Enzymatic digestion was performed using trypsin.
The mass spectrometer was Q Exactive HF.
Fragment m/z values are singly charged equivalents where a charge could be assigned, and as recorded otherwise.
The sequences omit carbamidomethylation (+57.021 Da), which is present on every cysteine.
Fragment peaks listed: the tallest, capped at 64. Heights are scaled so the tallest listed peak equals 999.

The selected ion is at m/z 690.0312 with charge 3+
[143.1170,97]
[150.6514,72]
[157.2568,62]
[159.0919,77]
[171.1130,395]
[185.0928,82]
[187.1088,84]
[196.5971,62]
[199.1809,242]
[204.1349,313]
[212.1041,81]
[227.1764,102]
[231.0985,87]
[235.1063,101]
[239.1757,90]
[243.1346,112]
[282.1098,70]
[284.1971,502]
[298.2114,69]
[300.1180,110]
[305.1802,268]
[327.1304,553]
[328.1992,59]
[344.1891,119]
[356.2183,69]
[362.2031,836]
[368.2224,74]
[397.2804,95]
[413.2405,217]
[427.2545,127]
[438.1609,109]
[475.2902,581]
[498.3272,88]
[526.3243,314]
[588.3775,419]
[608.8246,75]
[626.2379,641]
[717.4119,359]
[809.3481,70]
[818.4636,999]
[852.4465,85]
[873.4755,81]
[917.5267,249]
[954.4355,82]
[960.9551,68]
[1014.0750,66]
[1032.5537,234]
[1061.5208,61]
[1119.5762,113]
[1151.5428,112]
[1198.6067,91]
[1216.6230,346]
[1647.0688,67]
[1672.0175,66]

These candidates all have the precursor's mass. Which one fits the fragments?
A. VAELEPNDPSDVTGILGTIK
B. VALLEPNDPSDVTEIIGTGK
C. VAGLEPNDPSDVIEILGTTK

(B)
Matched b and y ions stand at 2 for A, 18 for B and 1 for C.

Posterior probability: 99%
Fragment matches:
y2 +GK	204.1349
y3 +T	305.1802
y4 +G	362.2031
y5 +I	475.2902
y6 +I	588.3775
y7 +E	717.4119
y8 +T	818.4636
y9 +V	917.5267
y10 +D	1032.5537
y11 +S	1119.5762
y12 +P	1216.6230
y12++	608.8246
b2 +VA	171.1130
b3 +L	284.1971
b4 +L	397.2804
b5 +E	526.3243
b8 +PND	852.4465
b11 +PSD	1151.5428
y2-NH3	187.1088
y4-H2O	344.1891
a2	143.1170
a5	498.3272
internal-PS	185.0928
internal-LL-CO	199.1809
internal-PN	212.1041
internal-LL	227.1764
internal-TE	231.0985
internal-LE	243.1346
internal-DPS-H2O	282.1098
internal-ALL	298.2114
internal-DPS	300.1180
internal-PND	327.1304
internal-LLE	356.2183
internal-EIIG	413.2405
internal-ALLE	427.2545
internal-PNDPSD	626.2379